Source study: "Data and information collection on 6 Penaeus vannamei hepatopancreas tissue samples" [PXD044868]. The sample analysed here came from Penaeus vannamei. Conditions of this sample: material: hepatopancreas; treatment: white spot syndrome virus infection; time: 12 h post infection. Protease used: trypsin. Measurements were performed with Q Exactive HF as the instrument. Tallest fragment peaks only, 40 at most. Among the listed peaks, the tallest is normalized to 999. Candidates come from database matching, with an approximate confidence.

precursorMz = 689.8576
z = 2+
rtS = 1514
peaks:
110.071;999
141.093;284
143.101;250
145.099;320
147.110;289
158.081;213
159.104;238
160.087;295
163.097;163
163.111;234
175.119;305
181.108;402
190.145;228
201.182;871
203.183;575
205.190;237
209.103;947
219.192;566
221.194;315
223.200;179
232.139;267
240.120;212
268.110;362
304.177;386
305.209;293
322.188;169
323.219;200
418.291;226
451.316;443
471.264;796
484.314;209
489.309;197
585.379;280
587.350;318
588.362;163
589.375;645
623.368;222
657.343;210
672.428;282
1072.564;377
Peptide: HALM[+15.9949]TWGDK[+304.2054]
Certainty: 90%
Not ruled out: HALMTW[+15.9949]GDK[+304.2054] (5%)
Localization is not certain.
Modifications: oxidation on M4 and an iTRAQ 8-plex tag on K9 | Formula: C54[13C]7H95N16[15N]O17S | Share of listed intensity explained: 25% | Backbone bonds with an ion: 4 of 8 | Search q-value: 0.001 | From protein: Myosin regulatory light chain 2 (C7M84_013542, B7SNI3) | Position in protein: 126-134 | Measured neutral mass: 1377.701 Da | Stretches of unproven order: H1-A2, M4-W6, G7-D8
Peaks accounted for (best match): 110.07 -> imm(H) | 181.11 -> a2 | 209.10 -> b2 | 304.18 -> b3-H2O | 322.19 -> b3 | 451.32 -> y1 | 623.37 -> y3